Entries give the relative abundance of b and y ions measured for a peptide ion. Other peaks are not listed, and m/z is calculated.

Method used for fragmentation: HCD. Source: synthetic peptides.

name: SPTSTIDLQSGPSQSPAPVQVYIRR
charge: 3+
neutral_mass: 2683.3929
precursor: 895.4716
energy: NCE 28
mz_array: [175.119, 185.092, 286.140, 304.187, 331.220, 353.722, 373.172, 417.751, 474.219, 515.811, 587.304, 599.856, 607.367, 643.372, 702.330, 707.402, 750.918, 799.444, 815.415, 827.955, 871.471, 935.500, 943.473, 992.042, 1030.505, 1049.556, 1087.527, 1106.098, 1156.621, 1198.705, 1200.138, 1250.661, 1255.648, 1285.738, 1299.188]
intensity_array: [8, 25, 15, 3, 1, 2, 6, 4, 8, 13, 4, 13, 1, 9, 12, 2, 2, 21, 4, 39, 60, 51, 3, 64, 1, 100, 1, 57, 44, 2, 63, 49, 3, 1, 1]
label: ["y1", "b2", "b3", "y4++", "y2", "y5++", "b4", "y6++", "b5", "y8++", "b6", "y10++", "y4", "y11++", "b7", "y12++", "y13++", "y14++", "b8", "y15++", "y16++", "y17++", "b9", "y18++", "b10", "y19++", "b11", "y20++", "y21++", "y10", "y22++", "y23++", "b24++", "y11", "y24++"]

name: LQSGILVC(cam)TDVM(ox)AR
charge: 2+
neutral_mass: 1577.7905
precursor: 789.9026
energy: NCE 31
mz_array: [175.119, 242.150, 246.156, 329.182, 386.203, 393.191, 484.220, 492.260, 499.287, 540.762, 607.287, 612.372, 669.331, 708.334, 711.440, 868.365, 967.434, 1080.518, 1186.614, 1193.602, 1250.623, 1337.655]
intensity_array: [9, 61, 5, 12, 25, 6, 2, 14, 20, 2, 10, 5, 2, 23, 5, 100, 81, 95, 9, 9, 15, 54]
label: ["y1", "b2", "y2", "b3", "b4", "y3", "y8++", "y4", "b5", "y9++", "y5", "b6", "y12++", "y6", "b7", "y7", "y8", "y9", "b11", "y10", "y11", "y12"]

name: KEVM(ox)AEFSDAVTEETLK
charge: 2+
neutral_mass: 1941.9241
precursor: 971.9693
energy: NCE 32
mz_array: [147.113, 258.145, 260.197, 357.213, 361.245, 490.287, 504.249, 562.750, 575.286, 619.330, 704.328, 720.377, 843.401, 851.397, 890.483, 1005.510, 1053.456, 1092.542, 1124.493, 1223.561, 1239.610, 1368.653, 1439.690]
intensity_array: [58, 21, 46, 64, 59, 49, 15, 16, 15, 20, 44, 90, 17, 51, 67, 45, 21, 96, 41, 66, 100, 46, 90]
label: ["y1", "b2", "y2", "b3", "y3", "y4", "b4", "b10++", "b5", "y5", "b6", "y6", "y15++", "b7", "y8", "y9", "b9", "y10", "b10", "b11", "y11", "y12", "y13"]

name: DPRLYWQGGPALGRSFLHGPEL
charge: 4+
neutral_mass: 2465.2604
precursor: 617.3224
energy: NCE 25
mz_array: [132.102, 415.219, 416.211, 465.258, 480.240, 482.272, 508.751, 537.262, 545.958, 552.286, 556.796, 607.985, 613.338, 645.336, 648.857, 697.383, 725.894, 736.048, 754.404, 818.434, 831.415, 911.473, 959.473]
intensity_array: [10, 4, 18, 13, 15, 6, 5, 6, 5, 2, 2, 5, 16, 22, 3, 26, 13, 5, 100, 17, 8, 3, 3]
label: ["y1", "y4", "b6++", "y13+++", "b7++", "b4", "b8++", "b9++", "y16+++", "b15+++", "y10++", "y17+++", "y11++", "b5", "y12++", "y13++", "y14++", "b20+++", "y15++", "y16++", "b6", "y17++", "b7"]

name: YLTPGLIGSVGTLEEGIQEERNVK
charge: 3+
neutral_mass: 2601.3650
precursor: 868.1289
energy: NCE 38
mz_array: [147.113, 277.155, 378.202, 516.325, 645.361, 645.368, 665.833, 774.410, 902.469, 922.971, 979.513, 1072.575, 1179.103, 1201.617, 1330.660, 1443.744, 1601.813]
intensity_array: [77, 100, 18, 23, 39, 39, 13, 29, 39, 47, 20, 85, 15, 51, 55, 21, 46]
label: ["y1", "b2", "b3", "y4", "b6", "y5", "y11++", "y6", "y7", "y17++", "y18++", "y9", "b22++", "y10", "y11", "y12", "y14"]

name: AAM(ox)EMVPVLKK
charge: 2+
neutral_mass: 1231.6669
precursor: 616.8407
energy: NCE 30
mz_array: [143.081, 147.113, 275.208, 290.117, 388.292, 419.159, 545.804, 550.200, 581.322, 584.413, 649.268, 683.481, 814.522, 943.565, 1090.600]
intensity_array: [14, 30, 24, 22, 14, 18, 70, 19, 25, 100, 14, 40, 45, 58, 11]
label: ["b2", "y1", "y2", "b3", "y3", "b4", "y9++", "b5", "y10++", "y5", "b6", "y6", "y7", "y8", "y9"]

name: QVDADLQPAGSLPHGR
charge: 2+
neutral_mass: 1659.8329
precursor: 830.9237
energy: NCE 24
mz_array: [228.134, 232.140, 343.161, 414.198, 446.243, 466.252, 529.225, 579.336, 642.309, 659.847, 666.368, 717.360, 723.390, 770.368, 794.427, 891.480, 938.458, 1019.538, 1132.622, 1195.595, 1247.649, 1318.686, 1433.713]
intensity_array: [2, 6, 4, 2, 1, 24, 10, 2, 12, 2, 2, 9, 9, 22, 1, 100, 2, 19, 9, 4, 4, 4, 5]
label: ["b2", "y2", "b3", "b4", "y9++", "y4", "b5", "y5", "b6", "y13++", "y6", "y14++", "y7", "b7", "y8", "y9", "b9", "y10", "y11", "b12", "y12", "y13", "y14"]

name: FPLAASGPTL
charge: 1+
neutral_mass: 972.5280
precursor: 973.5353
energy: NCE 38
mz_array: [233.150, 245.128, 330.202, 358.213, 387.224, 429.250, 474.256, 500.287, 545.293, 587.319, 616.330, 644.340, 826.467]
intensity_array: [23, 100, 52, 56, 13, 68, 6, 17, 4, 4, 4, 4, 2]
label: ["y2", "b2", "y3", "b3", "y4", "b4", "y5", "b5", "y6", "b6", "y7", "b7", "y9"]

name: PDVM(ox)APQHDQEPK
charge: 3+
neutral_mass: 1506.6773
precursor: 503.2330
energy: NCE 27
mz_array: [147.113, 213.087, 244.166, 312.155, 377.180, 459.191, 489.736, 501.267, 504.216, 525.254, 530.228, 568.245, 598.772, 616.294, 627.281, 632.767, 648.306, 705.820, 753.353, 755.339, 978.464]
intensity_array: [19, 45, 100, 14, 21, 11, 27, 16, 39, 16, 21, 23, 27, 39, 13, 86, 68, 100, 26, 11, 13]
label: ["y1", "b2", "y2", "b3", "y6++", "b4", "y8++", "y4", "b9++", "y9++", "b5", "b10++", "y10++", "y5", "b6", "b11++", "y11++", "y12++", "y6", "b7", "y8"]

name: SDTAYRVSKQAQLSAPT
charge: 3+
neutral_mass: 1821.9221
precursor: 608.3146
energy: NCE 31
mz_array: [120.066, 203.066, 217.118, 288.155, 304.114, 375.151, 668.336, 694.315, 760.415, 768.394, 793.384, 803.913, 852.439, 880.416]
intensity_array: [20, 9, 100, 4, 3, 3, 5, 9, 6, 4, 8, 14, 3, 6]
label: ["y1", "b2", "y2", "y3", "b3", "b4", "b12++", "b6", "y14++", "b14++", "b7", "b15++", "b16++", "b8"]